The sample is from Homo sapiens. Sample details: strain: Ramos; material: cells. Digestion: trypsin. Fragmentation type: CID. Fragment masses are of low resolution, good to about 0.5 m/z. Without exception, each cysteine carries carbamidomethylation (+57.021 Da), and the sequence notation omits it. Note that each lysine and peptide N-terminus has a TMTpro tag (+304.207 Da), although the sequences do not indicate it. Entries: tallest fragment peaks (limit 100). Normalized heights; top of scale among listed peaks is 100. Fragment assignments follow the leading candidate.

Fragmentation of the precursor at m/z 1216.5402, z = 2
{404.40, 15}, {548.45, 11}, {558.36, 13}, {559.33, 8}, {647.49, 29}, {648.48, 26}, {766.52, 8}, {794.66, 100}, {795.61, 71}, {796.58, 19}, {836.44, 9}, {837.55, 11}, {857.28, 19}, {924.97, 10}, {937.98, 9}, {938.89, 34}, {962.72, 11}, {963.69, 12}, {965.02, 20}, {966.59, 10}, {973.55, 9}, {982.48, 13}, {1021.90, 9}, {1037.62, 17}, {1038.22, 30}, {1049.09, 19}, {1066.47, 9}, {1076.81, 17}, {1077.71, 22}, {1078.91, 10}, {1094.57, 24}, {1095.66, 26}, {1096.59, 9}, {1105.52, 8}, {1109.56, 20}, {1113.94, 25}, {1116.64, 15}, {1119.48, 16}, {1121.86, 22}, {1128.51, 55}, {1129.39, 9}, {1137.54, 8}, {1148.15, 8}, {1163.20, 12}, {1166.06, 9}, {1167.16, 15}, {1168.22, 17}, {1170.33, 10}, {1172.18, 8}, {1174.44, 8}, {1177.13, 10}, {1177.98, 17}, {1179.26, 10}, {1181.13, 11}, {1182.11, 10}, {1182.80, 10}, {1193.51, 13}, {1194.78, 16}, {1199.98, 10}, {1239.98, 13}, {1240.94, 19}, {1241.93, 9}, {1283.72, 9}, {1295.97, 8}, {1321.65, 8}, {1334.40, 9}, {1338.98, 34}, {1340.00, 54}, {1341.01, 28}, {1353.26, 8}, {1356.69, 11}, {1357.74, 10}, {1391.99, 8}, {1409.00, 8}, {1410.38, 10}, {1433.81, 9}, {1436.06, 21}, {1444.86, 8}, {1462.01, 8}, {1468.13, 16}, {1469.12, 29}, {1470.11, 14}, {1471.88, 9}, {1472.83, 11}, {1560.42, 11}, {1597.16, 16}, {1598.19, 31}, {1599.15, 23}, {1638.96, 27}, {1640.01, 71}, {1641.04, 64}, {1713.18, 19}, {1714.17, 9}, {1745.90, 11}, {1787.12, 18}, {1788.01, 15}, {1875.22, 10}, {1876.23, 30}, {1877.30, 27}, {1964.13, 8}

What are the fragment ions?
404.40 (b1); 558.36 (y4); 647.49 (b3); 766.52 (a4); 794.66 (b4); 836.44 (y6); 962.72 (b6); 1076.81 (b7); 1094.57 (y8); 1193.51 (y9); 1239.98 (b8); 1321.65 (b9-NH3); 1338.98 (b9); 1356.69 (y10); 1357.74 (y10 13C); 1468.13 (b10); 1597.16 (b11); 1638.96 (y13); 1875.22 (b13)

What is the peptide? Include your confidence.
VGWFPANYVEEDYSEYC (very high)